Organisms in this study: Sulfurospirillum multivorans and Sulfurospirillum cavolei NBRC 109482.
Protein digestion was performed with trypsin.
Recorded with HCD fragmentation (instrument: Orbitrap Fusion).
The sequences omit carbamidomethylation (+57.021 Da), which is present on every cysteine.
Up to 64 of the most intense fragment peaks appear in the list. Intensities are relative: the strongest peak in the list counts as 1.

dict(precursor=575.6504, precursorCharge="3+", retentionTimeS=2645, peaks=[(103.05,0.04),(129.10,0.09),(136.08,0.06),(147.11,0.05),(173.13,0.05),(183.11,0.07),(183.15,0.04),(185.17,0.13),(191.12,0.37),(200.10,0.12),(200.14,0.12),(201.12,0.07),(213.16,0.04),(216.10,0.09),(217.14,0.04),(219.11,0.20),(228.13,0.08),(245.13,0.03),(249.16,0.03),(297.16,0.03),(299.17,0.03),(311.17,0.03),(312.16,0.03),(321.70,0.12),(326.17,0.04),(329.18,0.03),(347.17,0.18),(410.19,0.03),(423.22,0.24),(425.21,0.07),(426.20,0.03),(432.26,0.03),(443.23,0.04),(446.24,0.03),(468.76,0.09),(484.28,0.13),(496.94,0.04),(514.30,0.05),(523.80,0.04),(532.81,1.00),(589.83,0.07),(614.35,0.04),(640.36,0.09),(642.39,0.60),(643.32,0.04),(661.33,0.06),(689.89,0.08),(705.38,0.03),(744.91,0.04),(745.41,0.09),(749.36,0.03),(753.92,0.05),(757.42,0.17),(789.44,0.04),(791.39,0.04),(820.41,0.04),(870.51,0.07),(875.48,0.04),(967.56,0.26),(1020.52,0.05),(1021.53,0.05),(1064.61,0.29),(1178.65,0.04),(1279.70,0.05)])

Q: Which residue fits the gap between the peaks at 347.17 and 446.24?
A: The gap equals 99.07 and corresponds to valine (V), which has a residue mass of 99.07.

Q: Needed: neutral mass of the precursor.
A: 1723.929 Da, where the mass equals 3 times (m/z − 1.00728).

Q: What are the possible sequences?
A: FAQVTNPPIDPIREK
ID confidence: high, 99%

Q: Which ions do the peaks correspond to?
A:
- y1-H2O, 129.10
- y1, 147.11
- internal-VT-CO, 173.13
- internal-VT-H2O, 183.11
- a2, 191.12
- internal-AQ, 200.10
- internal-QV-CO, 200.14
- internal-VT, 201.12
- internal-TN, 216.10
- b2, 219.11
- internal-QV, 228.13
- internal-AQV, 299.17
- internal-QVT-H2O, 311.17
- y5++, 321.70
- internal-PID, 326.17
- internal-QVT, 329.18
- b3, 347.17
- internal-PPID, 423.22
- y3, 432.26
- internal-QVTN, 443.23
- b4, 446.24
- y8++, 484.28
- y9-H2O++, 523.80
- y9++, 532.81
- y10++, 589.83
- y11++, 640.36
- y5, 642.39
- b6-H2O, 643.32
- b6, 661.33
- y12++, 689.89
- y13-H2O++, 744.91
- y13-NH3++, 745.41
- y13++, 753.92
- y6, 757.42
- y14++, 789.44
- y7, 870.51
- y8, 967.56
- y9, 1064.61
- y10, 1178.65
- y11, 1279.70

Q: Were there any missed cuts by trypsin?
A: Missed after R13; count 1.

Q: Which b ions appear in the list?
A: b2, b3, b4 and b6.

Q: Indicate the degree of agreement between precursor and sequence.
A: With a calculated m/z of 575.6492, the error comes to +2.1 ppm.